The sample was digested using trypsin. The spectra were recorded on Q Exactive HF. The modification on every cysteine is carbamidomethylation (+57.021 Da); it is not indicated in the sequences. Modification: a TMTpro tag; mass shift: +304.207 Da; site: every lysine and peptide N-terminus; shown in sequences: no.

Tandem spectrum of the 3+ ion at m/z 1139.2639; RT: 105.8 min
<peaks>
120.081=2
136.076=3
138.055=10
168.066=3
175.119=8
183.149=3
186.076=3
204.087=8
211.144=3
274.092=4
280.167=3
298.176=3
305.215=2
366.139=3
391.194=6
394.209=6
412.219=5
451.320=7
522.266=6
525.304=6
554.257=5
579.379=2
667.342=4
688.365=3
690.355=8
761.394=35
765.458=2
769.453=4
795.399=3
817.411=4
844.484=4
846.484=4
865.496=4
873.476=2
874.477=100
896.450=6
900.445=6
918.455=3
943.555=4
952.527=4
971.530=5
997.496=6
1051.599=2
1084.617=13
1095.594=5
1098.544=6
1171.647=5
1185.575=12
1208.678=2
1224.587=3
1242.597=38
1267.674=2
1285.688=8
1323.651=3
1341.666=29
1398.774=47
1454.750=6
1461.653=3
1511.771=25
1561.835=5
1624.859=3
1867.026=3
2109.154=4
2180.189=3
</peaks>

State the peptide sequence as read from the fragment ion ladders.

For the precursor at m/z 1139.2639 in charge state 3+, the neutral mass is 3414.770 Da.

The y series goes from the C-terminus, and its starting value is water plus a proton (19.018):
y1 175.119: +156.101 = R
y3 391.194: +216.075 = a mass that would fit D + T, or E + S
y4 554.257: +163.063 = Y
y5 667.342: +113.085 = L/I
y6 795.399: +128.057 = Q
y7 896.450: +101.051 = T
y8 997.496: +101.046 = T
y9 1098.544: +101.048 = T
y10 1185.575: +87.031 = S
y11 1242.597: +57.022 = G
y12 1341.666: +99.069 = V
y13 1454.750: +113.084 = L/I
y14 1511.771: +57.021 = G
y15 1624.859: +113.088 = L/I
From the last y ion to the intact peptide (MH+): 1790.92 = a stretch of undetermined residues

b series, read from the N-terminus, beginning at a proton (1.007):
b2 522.266: +521.259 = a mass that would fit C(+57.02) + G, after taking off the terminal +304.21
b4 690.355: +168.089 = a mass that would fit A + P
b5 761.394: +71.039 = A
b6 874.477: +113.083 = L/I
b7 971.530: +97.053 = P
b8 1084.617: +113.087 = L/I
b9 1171.647: +87.030 = S
b10 1285.688: +114.041 = N
b11 1398.774: +113.086 = L/I
b12 1561.835: +163.061 = Y

b 1561.835 plus y 1624.859 differs from the neutral mass plus two protons by 230.09 = a mass that would fit E + T, or M + V

Combined: [521.259][168.089]ALPLSNLY[230.09]LGLVGSTTTQLY[216.075]R. These steps give only the mass of each gap. Leu and Ile weigh the same, so both are written L.

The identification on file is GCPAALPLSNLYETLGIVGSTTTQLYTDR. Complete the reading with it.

521.259: (+304.21)-GC(+57.02), 521.259 by calculation
168.089: PA, 168.090 by calculation
230.09: ET, 230.090 by calculation
216.075: TD, 216.075 by calculation
Its calculated mass is 3414.767 Da, and the precursor gives 3414.770.

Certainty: 99%
Peak annotations:
- Imm-Y, 136.076
- y1, 175.119
- internal LP-CO, 183.149
- internal LP, 211.144
- internal PLS-H2O, 280.167
- internal PLS, 298.176
- tag ion, 305.215
- y3, 391.194
- internal PLSN, 412.219
- b2, 522.266
- internal PLSNL, 525.304
- y4, 554.257
- y5, 667.342
- internal PLSNLY, 688.365
- b4, 690.355
- b5, 761.394
- y6, 795.399
- a6, 846.484
- b6, 874.477
- y7, 896.450
- b7, 971.530
- y8, 997.496
- b8, 1084.617
- y9, 1098.544
- b9, 1171.647
- y10, 1185.575
- y11-H2O, 1224.587
- y11, 1242.597
- b10-H2O, 1267.674
- b10, 1285.688
- y12-H2O, 1323.651
- y12, 1341.666
- b11, 1398.774
- y13, 1454.750
- y14, 1511.771
- b12, 1561.835
- y15, 1624.859